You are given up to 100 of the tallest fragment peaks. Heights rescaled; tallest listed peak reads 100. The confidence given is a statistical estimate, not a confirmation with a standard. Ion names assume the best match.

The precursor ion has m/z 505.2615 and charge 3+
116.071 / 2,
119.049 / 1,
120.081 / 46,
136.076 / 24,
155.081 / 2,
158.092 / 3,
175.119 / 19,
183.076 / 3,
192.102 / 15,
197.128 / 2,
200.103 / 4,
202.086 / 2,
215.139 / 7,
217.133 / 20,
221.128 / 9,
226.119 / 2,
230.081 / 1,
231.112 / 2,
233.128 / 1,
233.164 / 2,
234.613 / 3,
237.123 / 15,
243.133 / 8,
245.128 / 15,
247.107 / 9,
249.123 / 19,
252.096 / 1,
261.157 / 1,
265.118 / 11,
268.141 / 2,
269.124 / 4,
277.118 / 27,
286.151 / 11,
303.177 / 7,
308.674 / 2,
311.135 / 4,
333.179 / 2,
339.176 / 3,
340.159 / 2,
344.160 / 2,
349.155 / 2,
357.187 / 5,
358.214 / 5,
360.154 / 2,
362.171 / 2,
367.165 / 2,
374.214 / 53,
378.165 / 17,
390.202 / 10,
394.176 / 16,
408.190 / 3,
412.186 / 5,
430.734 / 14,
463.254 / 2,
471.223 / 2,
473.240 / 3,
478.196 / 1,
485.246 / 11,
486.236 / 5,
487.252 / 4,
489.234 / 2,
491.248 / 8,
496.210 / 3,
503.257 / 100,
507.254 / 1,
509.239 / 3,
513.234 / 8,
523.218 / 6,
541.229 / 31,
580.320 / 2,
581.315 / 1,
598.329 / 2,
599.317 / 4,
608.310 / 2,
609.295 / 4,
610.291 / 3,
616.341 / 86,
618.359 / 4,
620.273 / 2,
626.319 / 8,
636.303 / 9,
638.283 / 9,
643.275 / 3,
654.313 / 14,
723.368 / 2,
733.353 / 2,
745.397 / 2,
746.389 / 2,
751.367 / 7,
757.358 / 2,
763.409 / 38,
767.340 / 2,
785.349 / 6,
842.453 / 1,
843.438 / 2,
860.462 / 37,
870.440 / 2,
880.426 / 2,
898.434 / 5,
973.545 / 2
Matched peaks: 175.119 y_1 +R; 303.177 y_2 +Q; 374.214 y_3 +A; 503.257 y_4 +E; 616.341 y_5 +L; 308.674 y_5^2; 763.409 y_6 +F; 860.462 y_7 +P; 430.734 y_7^2; 973.545 y_8 +I; 265.118 b_2 +YT; 412.186 b_3 +F; 541.229 b_4 +E; 654.313 b_5 +I; 751.367 b_6 +P; 898.434 b_7 +F; 158.092 y_1-NH3; 286.151 y_2-NH3; 357.187 y_3-NH3; 485.246 y_4-H2O; 598.329 y_5-H2O; 599.317 y_5-NH3; 745.397 y_6-H2O; 746.389 y_6-NH3; 842.453 y_7-H2O; 843.438 y_7-NH3; 247.107 b_2-H2O; 394.176 b_3-H2O; 523.218 b_4-H2O; 636.303 b_5-H2O; 733.353 b_6-H2O; 880.426 b_7-H2O; 237.123 a_2; 513.234 a_4; 626.319 a_5; 723.368 a_6; 870.440 a_7; 200.103 internal-AQ; 215.139 internal-EI-CO; 217.133 internal-PF-CO; 221.128 internal-TF-CO; 231.112 internal-TF-H2O; 233.164 internal-FL-CO; 243.133 internal-EI; 245.128 internal-PF; 249.123 internal-TF; 261.157 internal-FL; 277.118 internal-FE; 358.214 internal-IPF; 360.154 internal-TFE-H2O; 378.165 internal-TFE; 390.202 internal-FEI; 487.252 internal-FEIP; 491.248 internal-TFEI; 120.081 imm. F; 136.076 imm. Y
Proposed sequence: YTFEIPFLEAQR - very high
Modified residues: none; Elemental formula: C72H104N16O20; Calculated mass: 1512.7613 Da; Matched intensity: 86%; Bond coverage: 10 of 11; Protein: Synaptotagmin-17 (SYT17, Q9BSW7); Species: Homo sapiens

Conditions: Organism(s): Homo sapiens. The proteins had been digested by trypsin. Precursors were fragmented using HCD.